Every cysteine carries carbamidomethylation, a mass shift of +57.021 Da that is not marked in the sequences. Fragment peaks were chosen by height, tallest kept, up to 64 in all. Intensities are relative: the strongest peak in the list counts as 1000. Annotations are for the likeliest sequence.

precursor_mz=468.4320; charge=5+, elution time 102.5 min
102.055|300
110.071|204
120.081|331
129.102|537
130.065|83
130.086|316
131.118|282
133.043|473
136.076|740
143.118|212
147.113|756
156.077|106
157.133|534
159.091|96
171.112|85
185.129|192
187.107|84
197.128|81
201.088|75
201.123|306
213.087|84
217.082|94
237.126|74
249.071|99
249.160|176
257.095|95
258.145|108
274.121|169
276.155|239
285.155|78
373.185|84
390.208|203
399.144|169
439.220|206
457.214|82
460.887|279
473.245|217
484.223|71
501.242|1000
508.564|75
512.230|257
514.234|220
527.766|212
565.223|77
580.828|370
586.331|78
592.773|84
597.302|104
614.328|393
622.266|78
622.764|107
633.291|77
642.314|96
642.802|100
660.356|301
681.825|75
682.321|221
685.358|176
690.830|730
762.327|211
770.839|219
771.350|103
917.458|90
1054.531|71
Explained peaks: 147.113 is y1, 276.155 is y2, 439.220 is y3, 917.458 is y7, 1054.531 is y8, 527.766 is y8²⁺, 642.314 is y10²⁺, 690.830 is y11²⁺, 460.887 is y11³⁺, 770.839 is y12²⁺, 514.234 is y12³⁺, 373.185 is b3, 501.242 is b4, 614.328 is b5, 685.358 is b6, 642.802 is b11²⁺, 129.102 is y1-H2O, 130.086 is y1-NH3, 258.145 is y2-H2O, 633.291 is y10-H2O²⁺, 681.825 is y11-H2O²⁺, 682.321 is y11-NH3²⁺, 762.327 is y12-NH3²⁺, 484.223 is b4-NH3, 597.302 is b5-NH3, 473.245 is a4, 586.331 is a5, 157.133 is IA-CO internal, 185.129 is IA internal, 274.121 is IC internal, 102.055 is Imm-E, 110.071 is Imm-H, 133.043 is Imm-C(cam), 136.076 is Imm-Y
Candidate: DRTQIAICPNN[Deamidated]HEVHIYEK (weak) / DRTQIAICPN[Deamidated]NHEVHIYEK (weak)
The peaks do not settle the modification site.
Protein: Actin-related protein 2/3 complex subunit 1B (ARPC1B, O15143); Residues: 19-37; Measured neutral mass: 2337.124 Da

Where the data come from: Organism of origin: Homo sapiens. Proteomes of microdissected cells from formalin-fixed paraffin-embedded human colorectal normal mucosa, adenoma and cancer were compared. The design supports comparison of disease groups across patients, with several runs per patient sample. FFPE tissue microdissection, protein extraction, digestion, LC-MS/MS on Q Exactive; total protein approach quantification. The sample: material: colorectal tissue, microdissected cells (FFPE); clinical group: cancer. Digestion was done with trypsin. The technique used to fragment the peptides was HCD.